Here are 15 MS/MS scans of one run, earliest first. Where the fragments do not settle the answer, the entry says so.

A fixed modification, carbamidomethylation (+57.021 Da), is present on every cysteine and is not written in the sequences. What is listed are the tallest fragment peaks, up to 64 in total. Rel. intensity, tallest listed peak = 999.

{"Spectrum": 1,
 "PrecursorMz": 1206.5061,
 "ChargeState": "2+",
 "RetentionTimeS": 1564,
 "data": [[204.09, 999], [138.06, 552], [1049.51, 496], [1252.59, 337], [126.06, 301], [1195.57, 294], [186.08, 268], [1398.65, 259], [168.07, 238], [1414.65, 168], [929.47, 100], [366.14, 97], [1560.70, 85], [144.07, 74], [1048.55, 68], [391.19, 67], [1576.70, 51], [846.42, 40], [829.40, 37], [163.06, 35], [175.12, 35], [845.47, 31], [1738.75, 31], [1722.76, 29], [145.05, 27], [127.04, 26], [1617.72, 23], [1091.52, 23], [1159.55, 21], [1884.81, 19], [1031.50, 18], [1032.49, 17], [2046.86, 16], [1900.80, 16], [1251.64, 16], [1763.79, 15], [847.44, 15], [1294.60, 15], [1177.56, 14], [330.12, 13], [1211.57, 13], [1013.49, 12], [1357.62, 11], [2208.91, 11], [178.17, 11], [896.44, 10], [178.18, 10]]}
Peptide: LLN[+1565.5601]DSER
Conf.: fairly confident
PTMs: an N-glycan of composition HexNAc3Hex5Fuc1 on N3
Marked peaks: 204.09 -> oxonium HexNAc; 138.06 -> oxonium HexNAc fragment; 1049.51 -> Y1; 1252.59 -> Y2; 1195.57 -> Y1+Fuc; 186.08 -> oxonium HexNAc-H2O; 1398.65 -> Y2+Fuc; 168.07 -> oxonium HexNAc-2H2O; 1414.65 -> Y3; 366.14 -> oxonium HexHexNAc; 144.07 -> oxonium HexNAc fragment; 391.19 -> y3; 1576.70 -> Y4; 846.42 -> Y0; 175.12 -> y1; 1738.75 -> Y5

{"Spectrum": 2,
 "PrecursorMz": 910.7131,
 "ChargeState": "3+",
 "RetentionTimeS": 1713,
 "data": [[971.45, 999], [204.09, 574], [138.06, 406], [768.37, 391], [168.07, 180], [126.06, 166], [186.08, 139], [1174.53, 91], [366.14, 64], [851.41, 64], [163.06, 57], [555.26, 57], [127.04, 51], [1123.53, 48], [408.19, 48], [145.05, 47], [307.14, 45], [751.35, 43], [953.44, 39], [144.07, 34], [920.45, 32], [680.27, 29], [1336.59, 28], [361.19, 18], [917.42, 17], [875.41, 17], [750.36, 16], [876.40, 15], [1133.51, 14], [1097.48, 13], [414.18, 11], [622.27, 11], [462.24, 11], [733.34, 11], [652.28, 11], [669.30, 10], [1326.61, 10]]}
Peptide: none found

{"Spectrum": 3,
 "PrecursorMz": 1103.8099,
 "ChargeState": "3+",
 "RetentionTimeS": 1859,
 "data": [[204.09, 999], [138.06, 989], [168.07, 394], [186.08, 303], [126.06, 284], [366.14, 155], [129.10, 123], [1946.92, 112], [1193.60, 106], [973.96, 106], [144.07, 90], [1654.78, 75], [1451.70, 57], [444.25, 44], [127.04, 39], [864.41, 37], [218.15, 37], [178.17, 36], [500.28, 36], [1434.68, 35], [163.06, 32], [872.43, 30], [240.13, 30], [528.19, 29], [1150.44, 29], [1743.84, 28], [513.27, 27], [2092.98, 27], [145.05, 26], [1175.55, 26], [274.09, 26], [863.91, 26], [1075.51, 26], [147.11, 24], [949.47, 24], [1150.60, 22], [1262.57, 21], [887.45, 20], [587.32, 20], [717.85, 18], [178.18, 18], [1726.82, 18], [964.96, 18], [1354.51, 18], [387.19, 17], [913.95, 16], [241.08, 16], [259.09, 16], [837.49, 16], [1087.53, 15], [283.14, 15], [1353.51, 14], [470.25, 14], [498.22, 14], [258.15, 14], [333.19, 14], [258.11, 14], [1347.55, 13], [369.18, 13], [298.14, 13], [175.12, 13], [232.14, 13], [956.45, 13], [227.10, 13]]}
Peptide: VLTNQESPYQN[+1565.5601]HTGR
Conf.: fairly confident
PTMs: an N-glycan of composition HexNAc3Hex5Fuc1 on N11
Marked peaks: 204.09 -> oxonium HexNAc; 138.06 -> oxonium HexNAc fragment; 168.07 -> oxonium HexNAc-2H2O; 186.08 -> oxonium HexNAc-H2O; 366.14 -> oxonium HexHexNAc; 1946.92 -> Y1; 973.96 -> Y1++; 144.07 -> oxonium HexNAc fragment; 872.43 -> Y0++; 528.19 -> oxonium Hex2HexNAc; 1743.84 -> Y0; 2092.98 -> Y1+Fuc; 1075.51 -> Y2++; 470.25 -> y4; 333.19 -> y3; 258.11 -> internal-QE; 175.12 -> y1; 232.14 -> y2

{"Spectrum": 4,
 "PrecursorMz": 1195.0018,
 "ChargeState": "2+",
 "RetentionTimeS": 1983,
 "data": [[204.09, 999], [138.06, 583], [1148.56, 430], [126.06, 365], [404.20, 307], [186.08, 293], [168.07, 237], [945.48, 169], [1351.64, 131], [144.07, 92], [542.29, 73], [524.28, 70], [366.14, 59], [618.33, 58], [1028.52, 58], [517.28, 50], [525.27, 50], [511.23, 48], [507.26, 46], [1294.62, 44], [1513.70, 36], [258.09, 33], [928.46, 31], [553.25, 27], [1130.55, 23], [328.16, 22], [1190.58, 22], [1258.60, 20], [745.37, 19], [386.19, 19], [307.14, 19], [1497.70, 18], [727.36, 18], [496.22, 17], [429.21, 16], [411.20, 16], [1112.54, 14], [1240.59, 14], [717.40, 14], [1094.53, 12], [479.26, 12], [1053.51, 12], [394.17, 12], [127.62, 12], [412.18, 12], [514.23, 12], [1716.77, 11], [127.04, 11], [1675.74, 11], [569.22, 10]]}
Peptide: not identified

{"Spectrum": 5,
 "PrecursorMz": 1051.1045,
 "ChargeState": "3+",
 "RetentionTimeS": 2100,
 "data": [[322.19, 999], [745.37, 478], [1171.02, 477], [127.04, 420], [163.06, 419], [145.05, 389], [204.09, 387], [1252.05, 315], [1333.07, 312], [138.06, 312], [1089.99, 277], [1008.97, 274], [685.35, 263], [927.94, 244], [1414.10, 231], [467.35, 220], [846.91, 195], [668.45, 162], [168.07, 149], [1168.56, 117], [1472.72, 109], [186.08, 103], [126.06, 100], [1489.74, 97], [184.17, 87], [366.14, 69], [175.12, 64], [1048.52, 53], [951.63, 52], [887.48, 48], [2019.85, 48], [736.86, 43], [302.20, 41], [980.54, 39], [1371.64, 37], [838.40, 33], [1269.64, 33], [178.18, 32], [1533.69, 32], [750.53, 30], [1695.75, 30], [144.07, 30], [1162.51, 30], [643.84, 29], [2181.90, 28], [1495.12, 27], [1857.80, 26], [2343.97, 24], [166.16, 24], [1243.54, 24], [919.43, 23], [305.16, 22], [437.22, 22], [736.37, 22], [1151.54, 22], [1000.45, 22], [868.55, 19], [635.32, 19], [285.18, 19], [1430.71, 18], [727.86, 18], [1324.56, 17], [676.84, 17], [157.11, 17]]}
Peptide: RN[+1864.6342]ESHLIDFR
Conf.: fairly confident
PTMs: an N-glycan of composition HexNAc2Hex9 on N2
Marked peaks: 322.19 -> y2; 745.37 -> Y1++; 204.09 -> oxonium HexNAc; 138.06 -> oxonium HexNAc fragment; 1089.99 -> Y5++; 1008.97 -> Y4++; 927.94 -> Y3++; 846.91 -> Y2++; 168.07 -> oxonium HexNAc-2H2O; 186.08 -> oxonium HexNAc-H2O; 1489.74 -> Y1; 366.14 -> oxonium HexHexNAc; 175.12 -> y1; 887.48 -> y7; 144.07 -> oxonium HexNAc fragment; 643.84 -> Y0++; 305.16 -> y2-NH3; 437.22 -> y3; 157.11 -> y1-H2O

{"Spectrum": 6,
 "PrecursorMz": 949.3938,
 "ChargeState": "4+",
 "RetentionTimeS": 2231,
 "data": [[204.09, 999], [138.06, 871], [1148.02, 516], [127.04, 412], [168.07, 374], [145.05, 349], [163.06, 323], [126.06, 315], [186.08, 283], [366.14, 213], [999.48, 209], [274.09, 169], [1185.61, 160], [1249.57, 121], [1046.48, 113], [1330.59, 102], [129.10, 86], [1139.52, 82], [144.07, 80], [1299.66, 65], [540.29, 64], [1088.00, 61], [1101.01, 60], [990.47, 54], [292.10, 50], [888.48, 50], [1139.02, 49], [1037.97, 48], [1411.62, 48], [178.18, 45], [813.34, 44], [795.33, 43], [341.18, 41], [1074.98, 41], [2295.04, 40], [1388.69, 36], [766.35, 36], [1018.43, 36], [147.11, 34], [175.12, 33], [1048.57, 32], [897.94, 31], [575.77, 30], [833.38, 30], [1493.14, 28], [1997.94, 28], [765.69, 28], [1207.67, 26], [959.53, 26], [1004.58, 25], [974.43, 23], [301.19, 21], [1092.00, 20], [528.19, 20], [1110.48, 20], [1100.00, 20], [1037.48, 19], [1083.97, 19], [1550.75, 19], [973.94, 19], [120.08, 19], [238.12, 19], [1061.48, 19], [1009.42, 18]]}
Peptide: none found

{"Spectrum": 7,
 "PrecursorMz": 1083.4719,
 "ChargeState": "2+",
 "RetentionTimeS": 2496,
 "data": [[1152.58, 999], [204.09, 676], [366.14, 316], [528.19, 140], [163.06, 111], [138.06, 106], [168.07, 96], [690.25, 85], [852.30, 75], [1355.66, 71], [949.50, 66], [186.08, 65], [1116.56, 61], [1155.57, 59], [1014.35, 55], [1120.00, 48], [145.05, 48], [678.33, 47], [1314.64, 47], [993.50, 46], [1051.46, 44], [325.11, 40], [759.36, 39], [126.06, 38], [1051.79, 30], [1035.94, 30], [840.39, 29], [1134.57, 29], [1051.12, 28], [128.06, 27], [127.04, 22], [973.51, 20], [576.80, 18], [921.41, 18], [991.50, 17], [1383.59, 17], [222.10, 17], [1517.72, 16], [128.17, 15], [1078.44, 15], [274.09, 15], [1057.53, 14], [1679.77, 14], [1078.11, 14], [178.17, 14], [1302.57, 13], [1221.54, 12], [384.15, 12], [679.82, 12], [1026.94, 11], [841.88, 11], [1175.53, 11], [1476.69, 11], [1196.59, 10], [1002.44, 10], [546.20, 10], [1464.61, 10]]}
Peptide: no reliable match

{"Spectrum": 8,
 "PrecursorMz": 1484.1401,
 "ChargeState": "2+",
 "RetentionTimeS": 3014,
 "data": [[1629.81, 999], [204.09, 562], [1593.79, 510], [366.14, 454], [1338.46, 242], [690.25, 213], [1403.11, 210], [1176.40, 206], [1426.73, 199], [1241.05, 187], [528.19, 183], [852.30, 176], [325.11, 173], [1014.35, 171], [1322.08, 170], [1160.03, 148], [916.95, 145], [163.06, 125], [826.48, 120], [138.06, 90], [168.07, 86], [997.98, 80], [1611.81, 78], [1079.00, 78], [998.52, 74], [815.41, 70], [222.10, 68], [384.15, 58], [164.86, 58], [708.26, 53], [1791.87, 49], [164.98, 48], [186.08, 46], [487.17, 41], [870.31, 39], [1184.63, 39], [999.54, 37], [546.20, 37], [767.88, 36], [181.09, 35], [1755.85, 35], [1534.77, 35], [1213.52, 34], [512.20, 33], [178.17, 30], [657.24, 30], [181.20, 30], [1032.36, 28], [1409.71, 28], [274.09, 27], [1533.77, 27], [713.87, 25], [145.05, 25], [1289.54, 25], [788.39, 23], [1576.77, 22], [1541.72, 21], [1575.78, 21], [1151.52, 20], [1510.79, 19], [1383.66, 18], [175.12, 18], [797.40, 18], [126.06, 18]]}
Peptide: NQSVGDPNVDLIR carrying about 1541 Da of N-glycan of unsettled composition
Conf.: fairly confident
Marked peaks: 1629.81 -> Y1; 204.09 -> oxonium HexNAc; 366.14 -> oxonium HexHexNAc; 1426.73 -> Y0; 528.19 -> oxonium Hex2HexNAc; 1160.03 -> Y5++; 916.95 -> Y2++; 826.48 -> y7; 138.06 -> oxonium HexNAc fragment; 168.07 -> oxonium HexNAc-2H2O; 997.98 -> Y3++; 1079.00 -> Y4++; 998.52 -> y9; 815.41 -> Y1++; 384.15 -> internal-GDPN; 186.08 -> oxonium HexNAc-H2O; 1184.63 -> y11; 713.87 -> Y0++; 175.12 -> y1

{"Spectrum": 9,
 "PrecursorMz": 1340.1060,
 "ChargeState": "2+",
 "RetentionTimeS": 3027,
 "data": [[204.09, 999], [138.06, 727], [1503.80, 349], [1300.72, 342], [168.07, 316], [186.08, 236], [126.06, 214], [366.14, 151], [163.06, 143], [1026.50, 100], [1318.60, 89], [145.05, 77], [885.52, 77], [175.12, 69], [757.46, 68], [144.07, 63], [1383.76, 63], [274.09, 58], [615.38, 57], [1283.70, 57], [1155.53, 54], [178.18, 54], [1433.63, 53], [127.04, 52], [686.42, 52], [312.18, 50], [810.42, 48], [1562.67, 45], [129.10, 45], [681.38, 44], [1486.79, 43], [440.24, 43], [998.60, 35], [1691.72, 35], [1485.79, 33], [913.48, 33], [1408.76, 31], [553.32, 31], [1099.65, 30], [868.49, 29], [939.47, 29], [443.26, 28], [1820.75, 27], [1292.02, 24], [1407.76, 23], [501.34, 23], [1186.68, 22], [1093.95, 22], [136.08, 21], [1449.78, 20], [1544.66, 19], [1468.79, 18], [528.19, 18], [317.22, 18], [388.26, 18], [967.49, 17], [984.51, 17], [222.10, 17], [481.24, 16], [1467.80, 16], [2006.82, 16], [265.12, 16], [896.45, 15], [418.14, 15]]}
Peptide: NSTIQAANLAGLK plus an N-glycan near 1378 Da; its composition is open
Conf.: fairly confident
Marked peaks: 204.09 -> oxonium HexNAc; 138.06 -> oxonium HexNAc fragment; 1503.80 -> Y1; 1300.72 -> Y0; 168.07 -> oxonium HexNAc-2H2O; 186.08 -> oxonium HexNAc-H2O; 366.14 -> oxonium HexHexNAc; 885.52 -> y9; 757.46 -> y8; 144.07 -> oxonium HexNAc fragment; 615.38 -> y6; 686.42 -> y7; 129.10 -> y1-H2O; 998.60 -> y10; 913.48 -> b9; 1099.65 -> y11; 868.49 -> y9-NH3; 443.26 -> y9++; 501.34 -> y5; 1186.68 -> y12; 528.19 -> oxonium Hex2HexNAc; 317.22 -> y3; 388.26 -> y4; 967.49 -> b10-NH3; 984.51 -> b10; 896.45 -> b9-NH3

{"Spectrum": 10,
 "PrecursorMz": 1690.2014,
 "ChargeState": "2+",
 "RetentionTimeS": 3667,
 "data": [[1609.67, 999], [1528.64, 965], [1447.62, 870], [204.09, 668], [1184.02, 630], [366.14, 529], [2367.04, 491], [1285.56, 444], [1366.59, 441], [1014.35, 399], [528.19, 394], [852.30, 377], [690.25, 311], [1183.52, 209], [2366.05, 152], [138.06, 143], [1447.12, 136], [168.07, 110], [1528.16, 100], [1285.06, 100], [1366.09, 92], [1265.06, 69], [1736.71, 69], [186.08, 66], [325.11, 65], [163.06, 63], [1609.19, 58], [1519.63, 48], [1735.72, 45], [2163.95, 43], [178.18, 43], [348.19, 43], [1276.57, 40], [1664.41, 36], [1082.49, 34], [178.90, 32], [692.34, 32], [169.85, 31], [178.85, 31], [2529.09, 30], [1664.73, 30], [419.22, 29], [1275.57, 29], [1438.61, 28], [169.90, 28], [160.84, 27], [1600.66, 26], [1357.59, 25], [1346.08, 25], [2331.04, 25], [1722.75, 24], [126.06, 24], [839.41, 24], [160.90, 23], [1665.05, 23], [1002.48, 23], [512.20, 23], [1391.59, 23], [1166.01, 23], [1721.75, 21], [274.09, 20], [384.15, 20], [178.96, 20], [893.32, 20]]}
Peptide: ITNVSEEDSGEYFCLASNK, glycosylated (about 1216 Da of glycan, composition uncertain)
Conf.: fairly confident
Marked peaks: 204.09 -> oxonium HexNAc; 366.14 -> oxonium HexHexNAc; 528.19 -> oxonium Hex2HexNAc; 1183.52 -> Y1++; 2366.05 -> Y1; 138.06 -> oxonium HexNAc fragment; 1447.12 -> Y4++; 168.07 -> oxonium HexNAc-2H2O; 1528.16 -> Y5++; 1285.06 -> Y2++; 1366.09 -> Y3++; 1736.71 -> y15 13C; 186.08 -> oxonium HexNAc-H2O; 1519.63 -> y13; 1735.72 -> y15; 348.19 -> y3; 1276.57 -> y11 13C; 692.34 -> y6; 419.22 -> y4; 1275.57 -> y11; 839.41 -> y7; 1002.48 -> y8

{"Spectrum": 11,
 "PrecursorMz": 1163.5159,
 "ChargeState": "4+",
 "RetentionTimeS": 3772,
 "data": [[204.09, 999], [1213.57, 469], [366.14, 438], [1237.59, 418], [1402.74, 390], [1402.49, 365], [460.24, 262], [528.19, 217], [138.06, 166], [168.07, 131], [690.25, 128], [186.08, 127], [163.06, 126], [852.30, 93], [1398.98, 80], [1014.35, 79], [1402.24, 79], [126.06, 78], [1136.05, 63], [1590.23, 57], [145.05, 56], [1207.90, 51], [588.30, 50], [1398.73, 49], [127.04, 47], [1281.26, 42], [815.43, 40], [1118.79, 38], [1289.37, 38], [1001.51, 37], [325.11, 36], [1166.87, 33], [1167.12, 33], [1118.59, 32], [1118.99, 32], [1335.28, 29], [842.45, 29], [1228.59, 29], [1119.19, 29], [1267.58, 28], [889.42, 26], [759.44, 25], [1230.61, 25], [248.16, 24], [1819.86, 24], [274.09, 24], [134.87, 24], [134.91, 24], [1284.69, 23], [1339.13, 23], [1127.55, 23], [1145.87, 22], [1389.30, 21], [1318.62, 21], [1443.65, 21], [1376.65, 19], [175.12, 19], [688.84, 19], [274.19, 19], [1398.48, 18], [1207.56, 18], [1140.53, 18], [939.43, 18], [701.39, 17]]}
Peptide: YTCTAQTIVDNSSASADLVVR carrying about 2378 Da of N-glycan of unsettled composition, taking the precursor as the M+2 isotope peak
Conf.: fairly confident
Marked peaks: 204.09 -> oxonium HexNAc; 366.14 -> oxonium HexHexNAc; 1237.59 -> Y1++; 528.19 -> oxonium Hex2HexNAc; 138.06 -> oxonium HexNAc fragment; 168.07 -> oxonium HexNAc-2H2O; 186.08 -> oxonium HexNAc-H2O; 1136.05 -> Y0++; 1118.59 -> y11; 759.44 -> y7; 1339.13 -> Y2++; 175.12 -> y1; 274.19 -> y2; 939.43 -> b8

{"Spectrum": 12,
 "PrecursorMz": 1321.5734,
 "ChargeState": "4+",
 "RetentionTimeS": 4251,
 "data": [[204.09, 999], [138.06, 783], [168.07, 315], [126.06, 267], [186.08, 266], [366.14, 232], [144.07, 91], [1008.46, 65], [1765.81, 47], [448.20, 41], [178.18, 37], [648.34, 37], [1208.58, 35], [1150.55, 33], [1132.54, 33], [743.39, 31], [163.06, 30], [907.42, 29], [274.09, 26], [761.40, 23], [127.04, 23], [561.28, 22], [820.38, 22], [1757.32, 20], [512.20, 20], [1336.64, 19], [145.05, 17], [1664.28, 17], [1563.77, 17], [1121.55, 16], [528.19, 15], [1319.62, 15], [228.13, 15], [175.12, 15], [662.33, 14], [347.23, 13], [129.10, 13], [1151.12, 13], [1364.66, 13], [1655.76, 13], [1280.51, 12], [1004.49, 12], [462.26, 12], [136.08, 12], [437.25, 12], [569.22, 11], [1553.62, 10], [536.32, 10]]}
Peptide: FYHITVSSSQPNSSNDNIQSITSGDWDVTK plus an N-glycan near 1956 Da; its composition is open
Conf.: fairly confident
Marked peaks: 204.09 -> oxonium HexNAc; 138.06 -> oxonium HexNAc fragment; 168.07 -> oxonium HexNAc-2H2O; 186.08 -> oxonium HexNAc-H2O; 366.14 -> oxonium HexHexNAc; 144.07 -> oxonium HexNAc fragment; 1008.46 -> y9; 1765.81 -> Y1++; 448.20 -> b3; 648.34 -> y5; 1208.58 -> y11; 1150.55 -> b10; 1132.54 -> b10-H2O; 743.39 -> b6-H2O; 907.42 -> y8; 761.40 -> b6; 561.28 -> b4; 820.38 -> y7; 512.20 -> oxonium HexHexNAcFuc; 1336.64 -> y12; 1664.28 -> Y0++; 1563.77 -> y14; 1121.55 -> y10; 528.19 -> oxonium Hex2HexNAc; 1319.62 -> y12-NH3; 228.13 -> internal-NI; 662.33 -> b5; 347.23 -> y3; 129.10 -> y1-H2O; 1004.49 -> b9-H2O; 462.26 -> y4; 136.08 -> Imm-Y

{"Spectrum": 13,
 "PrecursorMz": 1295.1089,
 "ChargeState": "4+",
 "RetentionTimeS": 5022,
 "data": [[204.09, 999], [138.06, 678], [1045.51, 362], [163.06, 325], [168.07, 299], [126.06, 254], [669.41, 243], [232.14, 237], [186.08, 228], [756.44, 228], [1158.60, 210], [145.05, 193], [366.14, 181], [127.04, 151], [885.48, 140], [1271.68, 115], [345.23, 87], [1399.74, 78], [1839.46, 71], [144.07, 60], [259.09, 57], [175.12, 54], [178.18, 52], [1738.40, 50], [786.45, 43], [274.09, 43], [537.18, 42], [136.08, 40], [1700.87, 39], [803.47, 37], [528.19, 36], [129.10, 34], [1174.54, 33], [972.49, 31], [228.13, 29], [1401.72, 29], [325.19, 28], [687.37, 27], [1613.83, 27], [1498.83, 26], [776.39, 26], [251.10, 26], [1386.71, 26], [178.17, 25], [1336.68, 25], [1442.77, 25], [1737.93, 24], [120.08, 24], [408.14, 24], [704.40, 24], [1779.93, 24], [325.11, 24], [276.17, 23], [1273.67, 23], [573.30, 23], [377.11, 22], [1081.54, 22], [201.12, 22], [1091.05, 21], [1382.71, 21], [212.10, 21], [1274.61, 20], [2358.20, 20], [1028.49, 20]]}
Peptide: unidentified

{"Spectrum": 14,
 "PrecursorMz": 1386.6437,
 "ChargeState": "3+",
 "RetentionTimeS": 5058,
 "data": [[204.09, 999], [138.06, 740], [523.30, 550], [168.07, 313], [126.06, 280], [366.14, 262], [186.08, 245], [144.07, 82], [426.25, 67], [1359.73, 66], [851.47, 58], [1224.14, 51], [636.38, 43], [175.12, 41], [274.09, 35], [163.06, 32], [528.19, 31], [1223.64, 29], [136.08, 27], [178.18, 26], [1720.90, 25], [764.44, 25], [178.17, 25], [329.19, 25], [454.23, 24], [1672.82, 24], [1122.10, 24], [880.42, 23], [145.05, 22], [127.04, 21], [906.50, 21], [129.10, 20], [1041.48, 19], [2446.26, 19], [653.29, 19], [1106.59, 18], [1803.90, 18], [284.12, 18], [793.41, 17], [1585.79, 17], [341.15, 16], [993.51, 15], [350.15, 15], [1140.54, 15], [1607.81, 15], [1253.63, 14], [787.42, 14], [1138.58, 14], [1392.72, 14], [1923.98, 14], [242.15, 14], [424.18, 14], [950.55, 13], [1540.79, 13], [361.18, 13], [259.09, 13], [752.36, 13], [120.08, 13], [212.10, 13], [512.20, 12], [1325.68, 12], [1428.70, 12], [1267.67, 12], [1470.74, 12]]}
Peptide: IGPGEPLELLCNVSGALPPPGR plus an N-glycan near 1915 Da; its composition is open
Conf.: fairly confident
Marked peaks: 204.09 -> oxonium HexNAc; 138.06 -> oxonium HexNAc fragment; 523.30 -> y5; 168.07 -> oxonium HexNAc-2H2O; 366.14 -> oxonium HexHexNAc; 186.08 -> oxonium HexNAc-H2O; 144.07 -> oxonium HexNAc fragment; 426.25 -> y4; 851.47 -> y9; 1224.14 -> Y1++ 13C; 636.38 -> y6; 175.12 -> y1; 528.19 -> oxonium Hex2HexNAc; 1223.64 -> Y1++; 1720.90 -> b17; 764.44 -> y8; 329.19 -> y3; 454.23 -> b5; 1122.10 -> Y0++; 906.50 -> b9; 2446.26 -> Y1; 284.12 -> internal-PGE; 793.41 -> b8; 341.15 -> internal-GPGE; 1607.81 -> b16; 1392.72 -> b13; 242.15 -> internal-GAL; 950.55 -> y10; 212.10 -> internal-GPG; 512.20 -> oxonium HexHexNAcFuc

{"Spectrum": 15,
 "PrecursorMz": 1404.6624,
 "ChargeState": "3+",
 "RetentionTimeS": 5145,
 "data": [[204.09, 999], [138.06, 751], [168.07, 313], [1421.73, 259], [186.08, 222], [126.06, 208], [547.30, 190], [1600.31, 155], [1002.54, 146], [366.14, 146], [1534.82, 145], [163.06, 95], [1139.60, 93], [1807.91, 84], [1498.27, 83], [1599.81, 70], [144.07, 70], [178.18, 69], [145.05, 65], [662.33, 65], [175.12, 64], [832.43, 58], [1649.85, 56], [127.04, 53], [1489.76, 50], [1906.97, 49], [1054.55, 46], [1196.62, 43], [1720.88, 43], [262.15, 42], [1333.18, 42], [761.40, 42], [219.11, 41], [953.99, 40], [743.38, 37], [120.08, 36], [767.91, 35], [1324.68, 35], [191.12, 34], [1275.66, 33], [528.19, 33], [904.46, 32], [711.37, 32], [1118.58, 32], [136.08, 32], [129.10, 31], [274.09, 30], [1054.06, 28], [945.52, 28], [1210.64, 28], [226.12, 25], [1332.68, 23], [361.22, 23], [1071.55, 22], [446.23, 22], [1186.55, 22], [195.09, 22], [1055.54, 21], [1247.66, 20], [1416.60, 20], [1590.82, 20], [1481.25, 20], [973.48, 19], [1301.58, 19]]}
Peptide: AFIN[+1216.4229]GTGVETVVSADLPNAHGLAVDWVSR
Conf.: fairly confident
PTMs: an N-glycan of composition HexNAc2Hex5 on N4
Marked peaks: 204.09 -> oxonium HexNAc; 138.06 -> oxonium HexNAc fragment; 168.07 -> oxonium HexNAc-2H2O; 1421.73 -> y13; 186.08 -> oxonium HexNAc-H2O; 547.30 -> y4; 1600.31 -> Y1++ 13C; 1002.54 -> y9; 366.14 -> oxonium HexHexNAc; 1534.82 -> y14; 1139.60 -> y10; 1807.91 -> y17; 1498.27 -> Y0++; 1599.81 -> Y1++; 144.07 -> oxonium HexNAc fragment; 662.33 -> y5; 175.12 -> y1; 832.43 -> y7; 1649.85 -> y15; 1906.97 -> y18; 1054.55 -> y20++ 13C; 1196.62 -> y23++; 1720.88 -> y16; 262.15 -> y2; 1333.18 -> y26++ 13C; 761.40 -> y6; 219.11 -> b2; 953.99 -> y18++; 743.38 -> b8-NH3; 120.08 -> Imm-F; 767.91 -> y14++; 1324.68 -> y12; 191.12 -> a2; 1275.66 -> b13; 528.19 -> oxonium Hex2HexNAc; 904.46 -> y17++; 711.37 -> y13++; 1118.58 -> y21++; 1054.06 -> y20++; 945.52 -> y8; 1210.64 -> y11; 1332.68 -> y26++; 361.22 -> y3; 1071.55 -> b11-H2O; 195.09 -> internal-HG

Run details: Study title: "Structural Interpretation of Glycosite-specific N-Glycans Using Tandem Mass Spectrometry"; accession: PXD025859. The study develops StrucGP, an algorithm for interpreting site-specific N-glycan structures on intact glycopeptides from tandem mass spectra. Intact glycopeptides from mouse brain, Drosophila cells and a mixture of four standard glycoproteins were analysed, using different combinations of desalting and enrichment columns and exoglycosidase digestions (sialidase, fucosidase, hexosaminidase, galactosidase) to validate the structure assignments. Recorded for this sample: organism: Mus musculus; material: brain; treatment: untreated; extract: MAX glycopeptide enrichment. Protease: trypsin. Instrument: Orbitrap Fusion Lumos (fragmentation by HCD).